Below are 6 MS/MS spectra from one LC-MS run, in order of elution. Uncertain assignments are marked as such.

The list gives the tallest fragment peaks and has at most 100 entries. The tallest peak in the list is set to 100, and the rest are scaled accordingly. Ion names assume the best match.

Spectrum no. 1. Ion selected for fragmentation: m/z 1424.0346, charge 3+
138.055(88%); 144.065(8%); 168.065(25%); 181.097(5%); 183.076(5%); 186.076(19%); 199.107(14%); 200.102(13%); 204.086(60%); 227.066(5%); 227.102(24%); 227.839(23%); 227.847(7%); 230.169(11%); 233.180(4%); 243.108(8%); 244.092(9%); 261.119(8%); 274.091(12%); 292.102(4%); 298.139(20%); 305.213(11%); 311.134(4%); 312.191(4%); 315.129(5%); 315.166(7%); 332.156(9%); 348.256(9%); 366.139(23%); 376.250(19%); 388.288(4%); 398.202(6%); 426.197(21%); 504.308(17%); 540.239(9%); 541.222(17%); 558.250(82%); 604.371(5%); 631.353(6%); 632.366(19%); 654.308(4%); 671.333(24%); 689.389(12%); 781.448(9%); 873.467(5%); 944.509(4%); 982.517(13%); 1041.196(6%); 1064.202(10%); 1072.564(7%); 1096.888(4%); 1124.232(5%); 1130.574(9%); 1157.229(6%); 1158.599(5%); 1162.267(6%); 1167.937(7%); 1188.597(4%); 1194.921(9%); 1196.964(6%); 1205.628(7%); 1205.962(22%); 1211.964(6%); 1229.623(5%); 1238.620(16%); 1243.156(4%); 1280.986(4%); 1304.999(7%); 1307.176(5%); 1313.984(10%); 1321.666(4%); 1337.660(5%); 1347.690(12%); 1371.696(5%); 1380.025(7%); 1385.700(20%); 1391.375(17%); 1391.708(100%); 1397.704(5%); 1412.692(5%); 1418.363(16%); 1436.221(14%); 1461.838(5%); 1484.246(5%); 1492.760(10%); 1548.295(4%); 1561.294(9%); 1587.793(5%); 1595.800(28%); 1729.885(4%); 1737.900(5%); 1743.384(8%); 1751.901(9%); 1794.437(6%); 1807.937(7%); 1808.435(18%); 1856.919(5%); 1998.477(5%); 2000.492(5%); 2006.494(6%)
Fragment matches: 261.12 is y2, 332.16 is y3, 558.25 is y5, 671.33 is y6, 982.52 is y9, 376.25 is b1, 504.31 is b2, 632.37 is b3, 689.39 is b4, 873.47 is b6, 944.51 is b7, 1072.56 is b8, 781.45 is b10++, 1307.18 is b18++, 1371.70 is b19++, 1436.22 is b20++, 1492.76 is b21++, 1561.29 is b22++, 1856.92 is b27++, 243.11 is y2-H2O, 244.09 is y2-NH3, 315.13 is y3-NH3, 540.24 is y5-H2O, 541.22 is y5-NH3, 654.31 is y6-NH3, 1188.60 is y11-H3PO4, 1484.25 is b21-NH3++, 1595.80 is b23-H3PO4++, 1807.94 is b27-H3PO4++, 348.26 is a1, 604.37 is a3, 1391.38 is p-H3PO4+++, 1418.36 is p-NH3+++, 298.14 is internal PEA, 312.19 is internal PTL, 426.20 is internal PEAQ, 305.21 is whole tag, 1808.44 is b27-H3PO4++ M+1
Best hit: [+304.2071]-AQQGPSAQGK[+304.2071]PTYFREEEEEIHS[+79.9663]PTLLPEAQN
Reliability: 99%
Other possibilities: none found
Mods: a TMTpro tag on the N-terminus, a TMTpro tag on K10 and phosphorylation on S23
Matched intensity: 40%
Bond coverage: 18 of 31
From protein: Protein lin-28 homolog A (LIN28A, Q9H9Z2)

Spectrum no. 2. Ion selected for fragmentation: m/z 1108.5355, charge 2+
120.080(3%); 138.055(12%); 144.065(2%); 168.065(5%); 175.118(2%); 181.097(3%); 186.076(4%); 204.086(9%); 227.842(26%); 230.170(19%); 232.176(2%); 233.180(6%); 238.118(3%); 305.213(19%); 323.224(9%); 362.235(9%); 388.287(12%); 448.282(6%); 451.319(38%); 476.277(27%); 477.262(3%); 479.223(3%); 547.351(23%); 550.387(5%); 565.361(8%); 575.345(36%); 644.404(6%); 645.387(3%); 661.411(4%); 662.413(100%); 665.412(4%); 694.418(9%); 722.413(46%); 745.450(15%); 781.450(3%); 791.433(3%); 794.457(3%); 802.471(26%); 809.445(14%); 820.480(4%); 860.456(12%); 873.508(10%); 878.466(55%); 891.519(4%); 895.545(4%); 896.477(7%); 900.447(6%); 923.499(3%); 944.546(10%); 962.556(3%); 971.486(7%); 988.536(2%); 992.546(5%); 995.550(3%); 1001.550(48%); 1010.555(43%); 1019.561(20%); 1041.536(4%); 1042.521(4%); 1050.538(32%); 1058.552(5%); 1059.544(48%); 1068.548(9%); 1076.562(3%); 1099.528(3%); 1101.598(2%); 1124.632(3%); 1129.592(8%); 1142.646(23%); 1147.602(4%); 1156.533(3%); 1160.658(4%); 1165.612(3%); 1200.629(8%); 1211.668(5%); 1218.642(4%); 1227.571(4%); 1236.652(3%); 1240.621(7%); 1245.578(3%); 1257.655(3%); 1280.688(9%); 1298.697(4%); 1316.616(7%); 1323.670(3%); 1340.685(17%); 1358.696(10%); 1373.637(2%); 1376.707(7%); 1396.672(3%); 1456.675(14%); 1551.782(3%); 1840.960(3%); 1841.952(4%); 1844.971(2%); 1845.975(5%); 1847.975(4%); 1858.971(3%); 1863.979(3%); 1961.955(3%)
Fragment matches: 451.32 is y1, 565.36 is y2, 662.41 is y3, 900.45 is y5, 971.49 is y6, 1042.52 is y7, 1240.62 is y9, 362.24 is b1, 476.28 is b2, 575.35 is b3, 722.41 is b4, 809.45 is b5, 1245.58 is b9, 1316.62 is b10, 1373.64 is b11, 644.40 is y3-H2O, 645.39 is y3-NH3, 745.45 is y4-H3PO4, 802.47 is y5-H3PO4, 873.51 is y6-H3PO4, 944.55 is y7-H3PO4, 1142.65 is y9-H3PO4, 1396.67 is y11-H3PO4, 791.43 is b5-H2O, 878.47 is b6-H3PO4, 1076.56 is b8-H3PO4, 1156.53 is b8-H2O, 1147.60 is b9-H3PO4, 1227.57 is b9-H2O, 1218.64 is b10-H3PO4, 1456.68 is b12-H3PO4, 448.28 is a2, 547.35 is a3, 694.42 is a4, 781.45 is a5, 1059.54 is p-H3PO4++, 1099.53 is p-H2O++, 120.08 is F immonium, 305.21 is whole tag
Best hit: [+304.2071]-GNVFSS[+79.9663]PTAAGT[+79.9663]PNK[+304.2071]
Reliability: 99%
Other possibilities: none found
Mods: a TMTpro tag on the N-terminus, phosphorylation on S6, phosphorylation on T12 and a TMTpro tag on K15
Matched intensity: 57%
Bond coverage: 13 of 14
From protein: Caldesmon (CALD1, Q05682)

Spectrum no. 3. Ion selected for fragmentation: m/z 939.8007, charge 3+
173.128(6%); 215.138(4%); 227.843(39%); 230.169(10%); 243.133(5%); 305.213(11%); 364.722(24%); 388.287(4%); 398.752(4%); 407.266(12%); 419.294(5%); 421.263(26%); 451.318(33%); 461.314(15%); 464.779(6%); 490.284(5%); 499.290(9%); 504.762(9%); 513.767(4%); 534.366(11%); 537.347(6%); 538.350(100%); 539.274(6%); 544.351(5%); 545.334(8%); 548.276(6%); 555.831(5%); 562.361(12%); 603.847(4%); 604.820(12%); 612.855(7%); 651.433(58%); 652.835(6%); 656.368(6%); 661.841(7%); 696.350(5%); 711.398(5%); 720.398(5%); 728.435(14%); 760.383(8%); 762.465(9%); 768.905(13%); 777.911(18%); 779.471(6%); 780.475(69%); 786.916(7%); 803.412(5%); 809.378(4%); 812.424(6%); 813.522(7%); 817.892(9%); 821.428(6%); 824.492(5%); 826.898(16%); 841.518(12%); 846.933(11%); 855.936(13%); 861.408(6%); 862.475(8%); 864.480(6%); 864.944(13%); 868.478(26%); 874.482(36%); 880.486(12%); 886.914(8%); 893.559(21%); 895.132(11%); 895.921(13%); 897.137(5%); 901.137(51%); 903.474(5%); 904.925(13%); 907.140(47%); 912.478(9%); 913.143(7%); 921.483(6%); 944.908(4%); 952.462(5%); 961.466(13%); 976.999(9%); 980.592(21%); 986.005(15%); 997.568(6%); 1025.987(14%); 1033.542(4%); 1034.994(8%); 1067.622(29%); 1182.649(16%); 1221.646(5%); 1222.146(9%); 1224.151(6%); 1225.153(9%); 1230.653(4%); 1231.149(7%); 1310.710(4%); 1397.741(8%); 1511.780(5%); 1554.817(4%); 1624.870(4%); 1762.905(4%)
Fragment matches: 451.32 is y1, 538.35 is y2, 651.43 is y3, 780.48 is y4, 893.56 is y5, 980.59 is y6, 1067.62 is y7, 1182.65 is y8, 1310.71 is y9, 1397.74 is y10, 1511.78 is y11, 1624.87 is y12, 461.31 is b1, 562.36 is b2, 513.77 is b6++, 762.47 is y4-H2O, 544.35 is b2-H2O, 545.33 is b2-NH3, 728.44 is b4-H3PO4, 809.38 is b4-NH3, 364.72 is b4-H3PO4++, 841.52 is b5-H3PO4, 921.48 is b5-H2O, 421.26 is b5-H3PO4++, 464.78 is b6-H3PO4++, 504.76 is b6-H2O++, 548.28 is b7-H3PO4++, 604.82 is b8-H3PO4++, 661.84 is b9-H3PO4++, 826.90 is b12-H3PO4++, 1034.99 is b16-H3PO4++, 534.37 is a2, 907.14 is p-H3PO4+++, 215.14 is internal IE-CO, 243.13 is internal IE, 305.21 is whole tag
Best hit: [+304.2071]-RTPS[+79.9663]LSS[+79.9663]LNSQDSSIEISK[+304.2071]
Reliability: 60%
Other possibilities: [+304.2071]-RTPS[+79.9663]LS[+79.9663]SLNSQDSSIEISK[+304.2071] (35%)
From protein: Kinase D-interacting substrate of 220 kDa (KIDINS220, Q9ULH0)

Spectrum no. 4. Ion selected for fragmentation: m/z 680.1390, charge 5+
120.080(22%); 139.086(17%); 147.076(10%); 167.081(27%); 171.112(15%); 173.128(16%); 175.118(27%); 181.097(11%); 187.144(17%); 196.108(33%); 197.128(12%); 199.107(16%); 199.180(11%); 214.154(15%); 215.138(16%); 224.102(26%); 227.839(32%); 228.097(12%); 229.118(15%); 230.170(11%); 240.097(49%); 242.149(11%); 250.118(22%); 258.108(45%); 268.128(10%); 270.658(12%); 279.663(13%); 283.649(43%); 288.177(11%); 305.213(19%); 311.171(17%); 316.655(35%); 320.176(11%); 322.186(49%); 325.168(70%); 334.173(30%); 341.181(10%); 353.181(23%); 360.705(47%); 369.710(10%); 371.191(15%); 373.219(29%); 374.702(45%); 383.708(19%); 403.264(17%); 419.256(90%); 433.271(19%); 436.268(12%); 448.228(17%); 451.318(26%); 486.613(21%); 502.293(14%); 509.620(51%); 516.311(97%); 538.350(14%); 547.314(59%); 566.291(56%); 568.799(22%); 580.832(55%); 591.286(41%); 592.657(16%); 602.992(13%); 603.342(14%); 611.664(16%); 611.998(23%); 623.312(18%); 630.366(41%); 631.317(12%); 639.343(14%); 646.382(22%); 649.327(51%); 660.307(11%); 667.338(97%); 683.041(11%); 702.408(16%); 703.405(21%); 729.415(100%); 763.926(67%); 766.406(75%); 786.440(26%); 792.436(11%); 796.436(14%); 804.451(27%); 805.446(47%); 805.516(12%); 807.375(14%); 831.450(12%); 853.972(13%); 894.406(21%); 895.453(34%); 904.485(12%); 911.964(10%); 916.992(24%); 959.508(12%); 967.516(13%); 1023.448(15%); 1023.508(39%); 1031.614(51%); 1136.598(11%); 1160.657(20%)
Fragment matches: 175.12 is y1, 373.22 is y3, 805.52 is y4, 403.26 is y4++, 1031.61 is y6, 516.31 is y6++, 1160.66 is y7, 580.83 is y7++, 630.37 is y8++, 729.42 is y10++, 486.61 is y10+++, 911.96 is y13++, 419.26 is b1, 566.29 is b2, 667.34 is b3, 766.41 is b4, 895.45 is b5, 1023.51 is b6, 1136.60 is b7, 763.93 is y11-H3PO4++, 502.29 is b2-CH4SO, 603.34 is b3-CH4SO, 649.33 is b3-H2O, 702.41 is b4-CH4SO, 831.45 is b5-CH4SO, 959.51 is b6-CH4SO, 639.34 is a3, 353.18 is internal EQL-H2O, 371.19 is internal EQL, 305.21 is whole tag
Best hit: [+304.2071]-NM[+15.9949]TVEQLLTGS[+79.9663]PTS[+79.9663]PTVEPEK[+304.2071]PTR
Reliability: 80%
Other possibilities: [+304.2071]-NM[+15.9949]TVEQLLT[+79.9663]GSPTS[+79.9663]PTVEPEK[+304.2071]PTR (15%)
From protein: (E3-independent) E2 ubiquitin-conjugating enzyme (UBE2O, Q9C0C9)

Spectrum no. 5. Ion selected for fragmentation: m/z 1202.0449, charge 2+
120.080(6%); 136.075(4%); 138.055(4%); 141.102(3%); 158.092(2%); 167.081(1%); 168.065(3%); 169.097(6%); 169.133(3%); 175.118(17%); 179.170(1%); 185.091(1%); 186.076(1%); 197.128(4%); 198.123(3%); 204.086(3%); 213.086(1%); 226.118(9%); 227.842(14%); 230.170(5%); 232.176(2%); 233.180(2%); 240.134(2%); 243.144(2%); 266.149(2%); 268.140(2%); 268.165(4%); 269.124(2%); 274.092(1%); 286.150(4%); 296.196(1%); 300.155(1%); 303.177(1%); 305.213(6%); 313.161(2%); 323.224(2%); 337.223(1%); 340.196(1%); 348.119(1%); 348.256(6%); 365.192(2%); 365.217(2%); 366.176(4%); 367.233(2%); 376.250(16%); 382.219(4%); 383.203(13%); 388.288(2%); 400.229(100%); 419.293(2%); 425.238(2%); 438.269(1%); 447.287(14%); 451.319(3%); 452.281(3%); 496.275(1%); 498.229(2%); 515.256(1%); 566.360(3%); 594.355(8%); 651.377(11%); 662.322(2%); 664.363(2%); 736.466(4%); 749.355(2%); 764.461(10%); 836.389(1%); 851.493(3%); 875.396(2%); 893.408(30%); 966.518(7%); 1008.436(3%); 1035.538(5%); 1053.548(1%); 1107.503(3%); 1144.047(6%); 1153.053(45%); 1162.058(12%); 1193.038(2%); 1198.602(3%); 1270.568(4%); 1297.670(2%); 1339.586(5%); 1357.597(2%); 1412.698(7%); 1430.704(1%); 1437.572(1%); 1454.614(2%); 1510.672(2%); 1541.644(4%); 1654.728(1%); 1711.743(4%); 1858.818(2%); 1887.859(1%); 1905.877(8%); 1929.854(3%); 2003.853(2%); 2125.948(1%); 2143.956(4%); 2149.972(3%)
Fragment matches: 175.12 is y1, 303.18 is y2, 400.23 is y3, 515.26 is y4, 662.32 is y5, 749.36 is y6, 836.39 is y7, 893.41 is y8, 1008.44 is y9, 1107.50 is y10, 1270.57 is y11, 1437.57 is y12, 376.25 is b1, 447.29 is b2, 594.36 is b3, 651.38 is b4, 764.46 is b5, 851.49 is b6, 966.52 is b7, 1510.67 is b11, 1654.73 is b13, 2003.85 is b16, 158.09 is y1-NH3, 286.15 is y2-NH3, 382.22 is y3-H2O, 383.20 is y3-NH3, 498.23 is y4-NH3, 875.40 is y8-H2O, 1339.59 is y12-H3PO4, 1454.61 is y13-H3PO4, 1541.64 is y14-H3PO4, 1711.74 is y16-H3PO4, 1858.82 is y17-H3PO4, 1929.85 is y18-H3PO4, 1035.54 is b8-H3PO4, 1198.60 is b9-H3PO4, 1297.67 is b10-H3PO4, 1412.70 is b11-H3PO4, 1905.88 is b16-H3PO4, 348.26 is a1, 419.29 is a2, 566.36 is a3, 736.47 is a5, 1153.05 is p-H3PO4++, 1193.04 is p-H2O++, 185.09 is internal DP-CO, 198.12 is internal PQ-CO, 213.09 is internal DP, 226.12 is internal PQ, 120.08 is F immonium, 136.08 is Y immonium, 305.21 is whole tag
Best hit: [+304.2071]-AAFGISDS[+79.9663]YVDGSSFDPQR
Reliability: 99%
Other possibilities: none found
Mods: a TMTpro tag on the N-terminus and phosphorylation on S8
Matched intensity: 75%
Bond coverage: 18 of 18
From protein: Serine/arginine repetitive matrix protein 2 (SRRM2, Q9UQ35)

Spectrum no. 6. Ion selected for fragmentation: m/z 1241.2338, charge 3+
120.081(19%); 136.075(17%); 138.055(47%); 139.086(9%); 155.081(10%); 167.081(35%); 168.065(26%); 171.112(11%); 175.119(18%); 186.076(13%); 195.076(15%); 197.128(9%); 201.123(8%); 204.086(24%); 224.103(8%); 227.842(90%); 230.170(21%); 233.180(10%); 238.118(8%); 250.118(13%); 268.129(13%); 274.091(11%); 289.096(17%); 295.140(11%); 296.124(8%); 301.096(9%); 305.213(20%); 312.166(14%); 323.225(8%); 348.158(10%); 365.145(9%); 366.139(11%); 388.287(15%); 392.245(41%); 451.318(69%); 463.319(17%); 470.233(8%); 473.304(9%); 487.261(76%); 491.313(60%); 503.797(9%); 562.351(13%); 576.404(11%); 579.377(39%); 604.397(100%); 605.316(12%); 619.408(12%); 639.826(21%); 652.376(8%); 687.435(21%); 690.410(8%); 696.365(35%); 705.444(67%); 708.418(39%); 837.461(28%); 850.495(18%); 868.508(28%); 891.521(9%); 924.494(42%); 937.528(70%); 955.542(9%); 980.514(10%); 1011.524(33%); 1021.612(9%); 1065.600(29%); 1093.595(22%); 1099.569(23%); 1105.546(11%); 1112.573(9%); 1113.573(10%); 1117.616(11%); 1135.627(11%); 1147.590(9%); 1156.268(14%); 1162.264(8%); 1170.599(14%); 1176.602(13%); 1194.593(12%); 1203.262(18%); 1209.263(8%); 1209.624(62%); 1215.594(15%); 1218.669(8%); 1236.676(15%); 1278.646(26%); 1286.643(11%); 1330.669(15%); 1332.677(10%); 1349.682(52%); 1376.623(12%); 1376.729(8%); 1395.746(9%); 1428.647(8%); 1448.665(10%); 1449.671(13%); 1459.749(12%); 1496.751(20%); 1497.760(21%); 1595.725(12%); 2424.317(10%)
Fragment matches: 451.32 is y1, 579.38 is y2, 708.42 is y3, 837.46 is y4, 924.49 is y5, 1011.52 is y6, 1112.57 is y7, 1209.62 is y8, 605.32 is y8++, 1376.62 is y9, 392.25 is b1, 491.31 is b2, 604.40 is b3, 705.44 is b4, 868.51 is b5, 562.35 is y2-NH3, 690.41 is y3-H2O, 1278.65 is y9-H3PO4, 639.83 is y9-H3PO4++, 1349.68 is y10-H3PO4, 1496.75 is y11-H3PO4, 473.30 is b2-H2O, 687.44 is b4-H2O, 850.50 is b5-H2O, 937.53 is b6-H3PO4, 1135.63 is b8-H3PO4, 1215.59 is b8-H2O, 1236.68 is b9-H3PO4, 463.32 is a2, 576.40 is a3, 201.12 is internal SL, 289.10 is internal C[+57.0215]Q, 348.16 is internal M[+15.9949]SL, 120.08 is F immonium, 136.08 is Y immonium, 305.21 is whole tag, 1113.57 is y7 M+1, 1497.76 is y11-H3PO4 M+1
Best hit: [+304.2071]-SVITYS[+79.9663]PTTGTC[+57.0215]QM[+15.9949]SLFAS[+79.9663]PTSSEEQK[+304.2071]
Reliability: 85%
Other possibilities: [+304.2071]-SVITYSPT[+79.9663]TGTC[+57.0215]QM[+15.9949]SLFAS[+79.9663]PTSSEEQK[+304.2071] (10%)
Mods: a TMTpro tag on the N-terminus, phosphorylation on S6, carbamidomethylation on C12, oxidation on M14, phosphorylation on S19 and a TMTpro tag on K27
Matched intensity: 53%
Bond coverage: 14 of 26
From protein: Centromere protein R (ITGB3BP, Q13352)

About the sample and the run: Source organism: Homo sapiens. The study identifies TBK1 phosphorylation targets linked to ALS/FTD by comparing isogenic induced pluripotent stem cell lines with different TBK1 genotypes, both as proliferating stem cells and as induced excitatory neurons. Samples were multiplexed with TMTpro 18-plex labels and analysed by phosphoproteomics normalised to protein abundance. Cell pellets lysed in guanidine HCl, reduced, alkylated, LysC/trypsin digested, TMTpro 18-plex labelled and pooled; TiO2 phosphopeptide enrichment with flow-through kept; high-pH reversed-phase fractionation; Orbitrap LC-MS/MS with HCD MS2. Recorded for this sample: method: TMTpro 18-plex, Orbitrap HCD MS2. Digestion enzyme: trypsin. The method of fragmentation was HCD.